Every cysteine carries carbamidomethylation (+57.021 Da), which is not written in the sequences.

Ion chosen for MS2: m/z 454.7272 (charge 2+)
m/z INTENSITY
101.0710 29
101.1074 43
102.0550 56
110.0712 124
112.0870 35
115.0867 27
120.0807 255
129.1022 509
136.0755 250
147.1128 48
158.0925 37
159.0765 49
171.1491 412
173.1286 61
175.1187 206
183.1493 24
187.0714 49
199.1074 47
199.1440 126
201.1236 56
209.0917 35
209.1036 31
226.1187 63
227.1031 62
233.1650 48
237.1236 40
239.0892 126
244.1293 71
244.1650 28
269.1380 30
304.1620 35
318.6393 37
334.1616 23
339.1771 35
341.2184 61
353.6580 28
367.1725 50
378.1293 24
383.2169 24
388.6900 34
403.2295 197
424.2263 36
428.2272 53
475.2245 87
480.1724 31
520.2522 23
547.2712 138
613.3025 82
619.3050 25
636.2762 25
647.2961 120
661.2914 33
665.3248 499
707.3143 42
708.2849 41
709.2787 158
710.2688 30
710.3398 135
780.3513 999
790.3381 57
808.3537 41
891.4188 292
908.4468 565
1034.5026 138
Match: KDFDVER, probability 95%
Modified residues: none | Chemical formula: C39H61N11O14 | Precursor error: -0.1 ppm | Bonds covered: 5 of 6 | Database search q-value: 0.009 | Stretches of unproven order: F3-D4
Labelled peaks: y(1) at 175.1187 | y(2) at 304.1620 | y(3) at 403.2295 | y(5) at 665.3248 | y(6) at 780.3513 | b(2) at 244.1293 | y(1)-17 at 158.0925 | b(2)-18 at 226.1187 | b(2)-17 at 227.1031 | a(1) at 101.1074 | precursor at 908.4468 | int(DFD) at 378.1293 | Imm-E at 102.0550 | Imm-R-17 at 112.0870 | Imm-F at 120.0807

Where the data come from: The sample was obtained from Nicotiana benthamiana. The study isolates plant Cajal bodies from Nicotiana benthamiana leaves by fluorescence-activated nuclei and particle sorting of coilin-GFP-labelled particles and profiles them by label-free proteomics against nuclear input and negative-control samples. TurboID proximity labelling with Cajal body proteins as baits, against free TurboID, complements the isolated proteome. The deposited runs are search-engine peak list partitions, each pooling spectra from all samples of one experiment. Experimental condition: material: leaf nuclear fractions and isolated Cajal bodies; extract: fluorescence-activated sorted nuclei and particles, crosslink reversed; method: label-free, Orbitrap Exploris 480, top20 HCD; pooled peak list. The sample was digested using trypsin. Note that fragments of known charge are reported as if singly charged.